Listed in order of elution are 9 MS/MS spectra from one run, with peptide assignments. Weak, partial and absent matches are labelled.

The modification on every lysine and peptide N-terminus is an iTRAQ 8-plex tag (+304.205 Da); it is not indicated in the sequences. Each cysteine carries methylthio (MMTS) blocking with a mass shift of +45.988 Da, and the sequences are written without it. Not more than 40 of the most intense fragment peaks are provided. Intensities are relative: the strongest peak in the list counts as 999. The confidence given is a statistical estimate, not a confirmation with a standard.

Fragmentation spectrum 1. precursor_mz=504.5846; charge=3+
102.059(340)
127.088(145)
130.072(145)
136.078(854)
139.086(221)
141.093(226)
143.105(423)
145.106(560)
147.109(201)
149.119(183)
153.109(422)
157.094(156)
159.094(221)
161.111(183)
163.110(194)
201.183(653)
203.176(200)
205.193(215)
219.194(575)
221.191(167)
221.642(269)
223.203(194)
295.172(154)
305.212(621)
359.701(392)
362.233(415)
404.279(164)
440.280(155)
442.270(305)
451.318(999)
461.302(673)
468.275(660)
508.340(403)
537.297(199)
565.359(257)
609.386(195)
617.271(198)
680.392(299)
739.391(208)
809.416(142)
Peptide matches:
  YCSENNK, 60%
Fragment assignments:
136.078  imm Y
305.212  cleaved tag
440.280  a(1)
451.318  y(1)
468.275  b(1)
565.359  y(2)
617.271  b(2)

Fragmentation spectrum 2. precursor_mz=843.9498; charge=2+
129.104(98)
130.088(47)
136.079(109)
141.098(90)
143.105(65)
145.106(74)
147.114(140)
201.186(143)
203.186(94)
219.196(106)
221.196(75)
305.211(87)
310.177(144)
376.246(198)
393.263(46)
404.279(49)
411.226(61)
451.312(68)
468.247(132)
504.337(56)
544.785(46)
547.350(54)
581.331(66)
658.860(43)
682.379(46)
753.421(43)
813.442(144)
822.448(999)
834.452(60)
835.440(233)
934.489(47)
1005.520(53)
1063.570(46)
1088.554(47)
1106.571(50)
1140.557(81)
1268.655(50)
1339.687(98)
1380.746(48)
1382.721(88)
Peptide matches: unassigned

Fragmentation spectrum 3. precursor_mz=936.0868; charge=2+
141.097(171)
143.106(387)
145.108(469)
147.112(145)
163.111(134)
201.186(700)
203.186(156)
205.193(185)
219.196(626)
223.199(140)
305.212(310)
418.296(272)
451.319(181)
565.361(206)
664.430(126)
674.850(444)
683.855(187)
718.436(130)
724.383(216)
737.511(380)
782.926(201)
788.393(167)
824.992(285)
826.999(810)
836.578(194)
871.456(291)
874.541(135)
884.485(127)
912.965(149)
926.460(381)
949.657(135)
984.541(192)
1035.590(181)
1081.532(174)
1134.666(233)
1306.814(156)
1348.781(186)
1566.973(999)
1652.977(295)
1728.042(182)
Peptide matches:
  KVIEEVGGK, 85%
Elemental formula: C63[13C]21H147N20[15N]3O23 | Precursor mass error: -3.5 ppm | Intensity explained: 19%
Fragment assignments:
305.212  cleaved tag
451.319  y(1)
565.361  y(3)
664.430  y(4)
737.511  b(1)
836.578  b(2)
949.657  b(3)
1035.590  y(7)
1134.666  y(8)
1306.814  b(6)

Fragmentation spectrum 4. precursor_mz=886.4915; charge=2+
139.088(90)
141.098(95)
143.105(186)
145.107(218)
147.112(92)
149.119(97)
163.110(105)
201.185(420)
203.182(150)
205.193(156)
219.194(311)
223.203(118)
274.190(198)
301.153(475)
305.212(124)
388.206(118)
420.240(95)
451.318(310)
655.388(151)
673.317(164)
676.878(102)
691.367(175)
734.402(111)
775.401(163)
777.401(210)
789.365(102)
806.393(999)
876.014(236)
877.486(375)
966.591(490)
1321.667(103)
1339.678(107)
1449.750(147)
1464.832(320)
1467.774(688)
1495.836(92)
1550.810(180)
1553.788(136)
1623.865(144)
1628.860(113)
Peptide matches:
  DRDDPTLGFK, 50%
Fragment assignments:
305.212  cleaved tag
420.240  b(1)
451.318  y(1)
676.878  y(9)++
691.367  b(3)
789.365  b(4)-NH3
806.393  b(4)
877.486  parent-H2O++
966.591  y(6)
1321.667  b(9)

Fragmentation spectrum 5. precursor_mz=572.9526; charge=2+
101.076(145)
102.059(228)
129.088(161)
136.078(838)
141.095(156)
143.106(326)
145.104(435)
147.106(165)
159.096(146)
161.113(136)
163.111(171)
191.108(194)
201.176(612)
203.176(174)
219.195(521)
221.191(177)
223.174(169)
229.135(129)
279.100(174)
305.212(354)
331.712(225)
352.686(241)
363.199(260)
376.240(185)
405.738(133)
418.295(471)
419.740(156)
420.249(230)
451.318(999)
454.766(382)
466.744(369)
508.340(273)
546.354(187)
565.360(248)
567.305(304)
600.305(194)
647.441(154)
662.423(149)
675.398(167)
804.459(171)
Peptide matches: no confident match

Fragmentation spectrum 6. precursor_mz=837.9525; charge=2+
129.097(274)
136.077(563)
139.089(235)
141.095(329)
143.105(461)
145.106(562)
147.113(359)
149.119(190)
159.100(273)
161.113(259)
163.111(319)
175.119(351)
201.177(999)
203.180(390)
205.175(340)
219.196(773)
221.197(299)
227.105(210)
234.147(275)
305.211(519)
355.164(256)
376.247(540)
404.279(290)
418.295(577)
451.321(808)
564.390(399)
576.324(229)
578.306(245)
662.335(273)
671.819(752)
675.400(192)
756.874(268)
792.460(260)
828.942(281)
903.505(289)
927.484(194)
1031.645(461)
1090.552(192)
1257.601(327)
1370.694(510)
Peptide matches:
  LSENPNDIEALR, 55%
Fragment assignments:
175.119  y(1)
305.211  cleaved tag
418.295  b(1)
828.942  parent-H2O++
927.484  y(8)
1257.601  y(11)
1370.694  b(10)-NH3

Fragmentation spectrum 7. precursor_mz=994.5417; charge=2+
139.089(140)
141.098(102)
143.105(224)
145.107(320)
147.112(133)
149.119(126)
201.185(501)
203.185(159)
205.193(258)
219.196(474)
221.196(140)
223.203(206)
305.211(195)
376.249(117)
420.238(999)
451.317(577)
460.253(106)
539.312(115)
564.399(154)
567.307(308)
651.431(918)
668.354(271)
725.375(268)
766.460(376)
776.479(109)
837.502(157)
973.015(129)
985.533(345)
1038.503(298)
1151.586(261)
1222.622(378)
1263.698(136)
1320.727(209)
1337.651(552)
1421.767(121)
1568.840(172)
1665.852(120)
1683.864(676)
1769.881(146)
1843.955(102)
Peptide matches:
  DFNEEEVGLSLK, 60%
Fragment assignments:
305.211  cleaved tag
420.238  b(1)
451.317  y(1)
539.312  a(2)
564.399  y(2)
567.307  b(2)
651.431  y(3)
985.533  parent-H2O++
1337.651  b(9)
1421.767  y(10)
1568.840  y(11)

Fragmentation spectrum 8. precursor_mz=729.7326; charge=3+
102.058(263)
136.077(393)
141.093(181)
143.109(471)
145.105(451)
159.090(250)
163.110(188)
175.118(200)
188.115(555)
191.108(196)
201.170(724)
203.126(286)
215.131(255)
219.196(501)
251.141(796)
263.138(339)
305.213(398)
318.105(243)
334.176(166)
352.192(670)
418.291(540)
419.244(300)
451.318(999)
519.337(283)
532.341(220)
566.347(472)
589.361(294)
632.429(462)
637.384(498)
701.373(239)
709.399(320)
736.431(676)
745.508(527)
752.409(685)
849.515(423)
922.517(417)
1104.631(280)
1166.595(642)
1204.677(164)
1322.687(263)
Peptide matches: no peptide assigned

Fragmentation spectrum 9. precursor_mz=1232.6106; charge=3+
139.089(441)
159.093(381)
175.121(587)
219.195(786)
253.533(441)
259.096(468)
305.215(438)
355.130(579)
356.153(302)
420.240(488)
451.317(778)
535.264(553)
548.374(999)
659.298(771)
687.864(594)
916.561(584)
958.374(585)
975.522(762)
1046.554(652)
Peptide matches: no reliable match

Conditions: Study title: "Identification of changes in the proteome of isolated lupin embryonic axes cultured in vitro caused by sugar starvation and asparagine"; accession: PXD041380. The study covers Lupinus albus and Lupinus mutabilis. The sample was digested using trypsin. Tandem mass spectra were obtained on Q Exactive.